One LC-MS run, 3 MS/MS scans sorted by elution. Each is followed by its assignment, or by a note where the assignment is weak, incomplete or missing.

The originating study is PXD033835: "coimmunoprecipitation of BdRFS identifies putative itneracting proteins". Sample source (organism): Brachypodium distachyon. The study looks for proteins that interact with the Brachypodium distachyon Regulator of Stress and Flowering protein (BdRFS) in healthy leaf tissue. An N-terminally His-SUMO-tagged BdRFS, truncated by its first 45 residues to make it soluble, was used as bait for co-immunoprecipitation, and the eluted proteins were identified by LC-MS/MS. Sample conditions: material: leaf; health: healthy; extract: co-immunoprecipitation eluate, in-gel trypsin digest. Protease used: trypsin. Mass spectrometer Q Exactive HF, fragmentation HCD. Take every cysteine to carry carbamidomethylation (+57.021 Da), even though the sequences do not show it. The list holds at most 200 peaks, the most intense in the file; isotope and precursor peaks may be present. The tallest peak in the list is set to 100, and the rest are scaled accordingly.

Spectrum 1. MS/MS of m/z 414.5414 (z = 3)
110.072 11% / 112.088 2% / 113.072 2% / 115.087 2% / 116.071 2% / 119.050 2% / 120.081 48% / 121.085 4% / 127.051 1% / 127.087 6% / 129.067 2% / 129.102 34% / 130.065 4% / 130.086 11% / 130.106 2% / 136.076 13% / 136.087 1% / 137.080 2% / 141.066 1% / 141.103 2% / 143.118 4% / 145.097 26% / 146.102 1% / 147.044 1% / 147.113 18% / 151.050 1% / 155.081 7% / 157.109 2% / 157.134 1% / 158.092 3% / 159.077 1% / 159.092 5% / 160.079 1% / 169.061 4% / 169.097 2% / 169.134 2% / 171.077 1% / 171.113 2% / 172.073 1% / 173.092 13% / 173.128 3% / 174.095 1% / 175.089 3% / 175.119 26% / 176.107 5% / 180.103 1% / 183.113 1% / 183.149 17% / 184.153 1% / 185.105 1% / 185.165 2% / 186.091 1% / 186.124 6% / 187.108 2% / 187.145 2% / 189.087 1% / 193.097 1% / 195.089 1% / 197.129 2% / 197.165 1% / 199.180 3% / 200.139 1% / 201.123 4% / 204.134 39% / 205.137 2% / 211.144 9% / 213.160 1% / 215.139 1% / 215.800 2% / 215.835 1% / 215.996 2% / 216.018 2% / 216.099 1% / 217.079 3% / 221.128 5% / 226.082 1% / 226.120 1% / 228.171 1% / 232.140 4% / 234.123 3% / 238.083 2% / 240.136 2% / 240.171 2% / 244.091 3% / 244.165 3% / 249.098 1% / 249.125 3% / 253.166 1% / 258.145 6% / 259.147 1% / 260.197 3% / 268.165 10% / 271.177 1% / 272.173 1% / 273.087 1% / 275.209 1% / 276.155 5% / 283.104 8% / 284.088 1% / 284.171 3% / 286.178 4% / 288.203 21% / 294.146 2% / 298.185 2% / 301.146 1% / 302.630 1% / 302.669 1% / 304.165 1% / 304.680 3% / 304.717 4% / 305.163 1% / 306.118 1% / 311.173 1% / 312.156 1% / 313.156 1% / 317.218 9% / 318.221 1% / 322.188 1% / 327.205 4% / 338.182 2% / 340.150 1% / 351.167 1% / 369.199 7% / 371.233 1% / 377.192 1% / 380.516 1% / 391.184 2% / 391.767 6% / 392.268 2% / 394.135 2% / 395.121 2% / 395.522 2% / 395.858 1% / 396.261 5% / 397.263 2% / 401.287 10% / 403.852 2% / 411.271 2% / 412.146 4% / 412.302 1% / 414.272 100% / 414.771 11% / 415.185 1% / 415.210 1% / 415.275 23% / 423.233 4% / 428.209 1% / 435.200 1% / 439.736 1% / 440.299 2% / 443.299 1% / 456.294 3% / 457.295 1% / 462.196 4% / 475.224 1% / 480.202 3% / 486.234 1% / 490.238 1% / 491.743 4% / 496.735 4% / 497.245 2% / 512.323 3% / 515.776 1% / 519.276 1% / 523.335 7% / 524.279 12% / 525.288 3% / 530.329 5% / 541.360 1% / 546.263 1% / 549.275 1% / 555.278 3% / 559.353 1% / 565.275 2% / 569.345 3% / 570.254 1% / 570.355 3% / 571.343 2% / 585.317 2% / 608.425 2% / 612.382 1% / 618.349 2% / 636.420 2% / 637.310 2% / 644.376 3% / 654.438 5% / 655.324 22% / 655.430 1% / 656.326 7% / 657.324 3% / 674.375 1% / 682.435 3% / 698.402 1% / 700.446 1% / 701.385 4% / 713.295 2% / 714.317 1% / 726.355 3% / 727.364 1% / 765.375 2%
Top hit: FTDLM[+15.9949]VKDEK - firm
Modifications: oxidation on M5
Assignments:
120.081,F immonium
121.085,F immonium isotope
129.102,y1-18
130.086,y1-17
130.106,y1-18 isotope
147.113,y1
221.128,a2
249.125,b2
258.145,y2-18
259.147,y2-18 isotope
276.155,y2
391.184,y3
439.736,y7^2+
475.224,b8-17^2+
497.245,y8^2+
519.276,y4
618.349,y5
701.385,y6-64
765.375,y6

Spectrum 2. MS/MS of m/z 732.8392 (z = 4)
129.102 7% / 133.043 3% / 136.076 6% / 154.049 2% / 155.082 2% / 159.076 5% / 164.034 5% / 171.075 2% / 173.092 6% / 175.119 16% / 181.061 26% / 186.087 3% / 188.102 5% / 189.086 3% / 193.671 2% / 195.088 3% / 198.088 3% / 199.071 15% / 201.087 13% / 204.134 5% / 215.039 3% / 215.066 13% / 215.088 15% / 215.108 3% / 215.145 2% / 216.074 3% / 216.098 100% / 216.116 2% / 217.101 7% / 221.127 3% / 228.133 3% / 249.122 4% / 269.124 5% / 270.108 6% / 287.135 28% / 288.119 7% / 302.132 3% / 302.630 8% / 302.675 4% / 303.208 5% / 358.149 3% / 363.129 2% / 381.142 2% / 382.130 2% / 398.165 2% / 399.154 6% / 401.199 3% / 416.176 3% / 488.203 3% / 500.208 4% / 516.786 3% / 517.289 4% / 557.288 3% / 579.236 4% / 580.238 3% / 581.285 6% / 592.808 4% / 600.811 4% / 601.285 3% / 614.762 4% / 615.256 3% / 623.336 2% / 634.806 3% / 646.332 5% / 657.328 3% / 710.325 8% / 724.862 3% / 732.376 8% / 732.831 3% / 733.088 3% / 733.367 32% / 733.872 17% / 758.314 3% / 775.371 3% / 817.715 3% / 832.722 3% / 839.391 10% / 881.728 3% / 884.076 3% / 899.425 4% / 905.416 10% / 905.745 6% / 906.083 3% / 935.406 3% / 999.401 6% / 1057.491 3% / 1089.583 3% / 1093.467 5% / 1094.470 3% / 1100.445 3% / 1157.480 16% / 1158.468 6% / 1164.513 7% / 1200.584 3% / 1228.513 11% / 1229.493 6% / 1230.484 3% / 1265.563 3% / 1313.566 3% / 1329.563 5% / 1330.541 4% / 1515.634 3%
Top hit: SQAETGEIKGHYLNATAGTCEEMM[+15.9949]KR - tentative; or SQAETGEIKGHYLNATAGTCEEM[+15.9949]MKR - tentative
Positional isomers that this scan does not fully resolve.
Assignments (best match):
133.043,C(cam) immonium
136.076,Y immonium
155.082,int. AT-18
159.076,int. TG
173.092,int. AT
175.119,y1
186.087,int. NA
188.102,a2
195.088,int. GH
198.088,b2-18
199.071,b2-17
201.087,int. AE
216.098,b2
217.101,b2 isotope
228.133,int. LN
269.124,b3-18
270.108,b3-17
287.135,b3
288.119,int. ETG
302.132,int. AET
358.149,int. GHY
398.165,b4-18
399.154,b4-17
416.176,b4
500.208,y7^2+
517.289,y4-64
579.236,y9^2+
581.285,y4
614.762,y10^2+
646.332,y5-64
710.325,y5
775.371,y6-64
839.391,y6
935.406,y7-64
999.401,y7
1100.445,y8
1157.480,y9
1164.513,y10-64
1228.513,y10
1265.563,y11-64
1313.566,b24^2+
1329.563,y11

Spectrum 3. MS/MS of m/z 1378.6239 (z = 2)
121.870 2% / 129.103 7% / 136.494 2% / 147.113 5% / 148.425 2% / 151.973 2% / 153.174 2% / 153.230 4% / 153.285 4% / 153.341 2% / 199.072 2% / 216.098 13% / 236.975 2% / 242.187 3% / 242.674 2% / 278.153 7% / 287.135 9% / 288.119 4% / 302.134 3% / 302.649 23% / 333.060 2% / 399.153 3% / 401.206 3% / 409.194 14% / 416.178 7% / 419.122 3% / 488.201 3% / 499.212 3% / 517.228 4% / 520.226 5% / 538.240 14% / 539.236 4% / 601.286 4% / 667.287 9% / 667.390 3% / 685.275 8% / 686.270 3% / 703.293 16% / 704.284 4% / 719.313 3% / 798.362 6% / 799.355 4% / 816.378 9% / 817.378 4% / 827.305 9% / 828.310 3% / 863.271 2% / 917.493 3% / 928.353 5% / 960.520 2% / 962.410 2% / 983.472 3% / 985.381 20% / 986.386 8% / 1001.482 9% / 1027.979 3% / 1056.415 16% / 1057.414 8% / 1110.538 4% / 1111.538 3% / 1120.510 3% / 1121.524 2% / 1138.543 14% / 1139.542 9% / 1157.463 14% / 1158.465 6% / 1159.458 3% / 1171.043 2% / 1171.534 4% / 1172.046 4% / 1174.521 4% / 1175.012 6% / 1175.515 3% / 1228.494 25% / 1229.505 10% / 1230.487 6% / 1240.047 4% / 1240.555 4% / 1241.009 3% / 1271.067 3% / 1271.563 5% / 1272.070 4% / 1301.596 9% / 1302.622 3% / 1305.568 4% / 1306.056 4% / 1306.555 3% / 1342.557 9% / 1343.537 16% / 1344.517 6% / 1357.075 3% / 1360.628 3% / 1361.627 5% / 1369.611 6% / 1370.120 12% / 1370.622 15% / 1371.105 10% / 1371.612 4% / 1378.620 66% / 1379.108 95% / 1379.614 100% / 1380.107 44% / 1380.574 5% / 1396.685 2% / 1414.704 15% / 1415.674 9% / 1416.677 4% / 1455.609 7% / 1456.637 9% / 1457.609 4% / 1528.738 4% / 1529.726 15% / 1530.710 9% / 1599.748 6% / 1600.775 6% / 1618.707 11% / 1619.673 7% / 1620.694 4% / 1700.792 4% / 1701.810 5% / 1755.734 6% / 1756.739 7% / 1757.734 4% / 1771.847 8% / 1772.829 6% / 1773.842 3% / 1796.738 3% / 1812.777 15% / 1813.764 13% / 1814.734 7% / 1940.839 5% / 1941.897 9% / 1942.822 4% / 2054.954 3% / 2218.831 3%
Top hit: SQAETGEIKGHYLNATAGTCEEMMK - firm
Modifications: only the fixed ones
Assignments:
129.103,y1-18
147.113,y1
199.072,b2-17
216.098,b2
242.187,int. IK
278.153,y2
287.135,b3
288.119,int. ETG
302.134,int. AET
399.153,b4-17
401.206,int. TGEI
409.194,y3
416.178,b4
419.122,int. CEE
499.212,b5-18
517.228,b5
520.226,y4-18
538.240,y4
667.287,y5
685.275,b7-18
686.270,b7-17
703.293,b7
719.313,y13-18^2+
798.362,b8-18
799.355,b8-17
816.378,b8
817.378,b8 isotope
827.305,y6
828.310,y6 isotope
928.353,y7
962.410,y17-17^2+
983.472,b10-18
985.381,y8
986.386,y8 isotope
1001.482,b10
1056.415,y9
1057.414,y9 isotope
1120.510,y20^2+
1138.543,b11
1139.542,b11 isotope
1157.463,y10
1158.465,y10 isotope
1159.458,y10 2nd isotope
1171.043,y21^2+
1174.521,b22^2+
1175.012,b22^2+ isotope
1175.515,b22^2+ 2nd isotope
1228.494,y11
1229.505,y11 isotope
1240.047,b23^2+
1240.555,b23^2+ isotope
1271.067,y23^2+
1271.563,y23^2+ isotope
1272.070,y23^2+ 2nd isotope
1301.596,b12
1305.568,b24^2+
1342.557,y12
1369.611,precursor-18^2+
1370.120,precursor-17^2+
1370.622,precursor-17^2+ isotope
1378.620,precursor^2+
1396.685,b13-18
1414.704,b13
1455.609,y13
1528.738,b14
1599.748,b15
1618.707,y14
1700.792,b16
1755.734,y15
1756.739,y15 isotope
1757.734,y15 2nd isotope
1771.847,b17
1812.777,y16
1940.839,y17